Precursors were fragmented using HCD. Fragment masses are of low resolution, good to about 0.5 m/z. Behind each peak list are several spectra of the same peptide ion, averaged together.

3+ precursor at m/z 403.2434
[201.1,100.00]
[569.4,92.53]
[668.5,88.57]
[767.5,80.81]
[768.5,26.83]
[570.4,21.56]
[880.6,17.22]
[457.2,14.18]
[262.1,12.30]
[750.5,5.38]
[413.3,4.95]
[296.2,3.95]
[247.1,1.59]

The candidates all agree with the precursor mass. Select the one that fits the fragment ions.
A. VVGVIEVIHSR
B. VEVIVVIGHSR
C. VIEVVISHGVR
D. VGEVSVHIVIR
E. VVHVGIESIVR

B; VEVIVVIGHSR. Per candidate, the matched b and y ions number 1 for A, 5 for B, 2 for C, 0 for D and 1 for E.

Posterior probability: 99%
Fragment ions:
- a2, 201.1
- y5, 569.4
- y6, 668.5
- y7, 767.5
- y7 iso1, 768.5
- y5 iso1, 570.4
- y8, 880.6
- y2, 262.1
- y7-NH3, 750.5
- a4, 413.3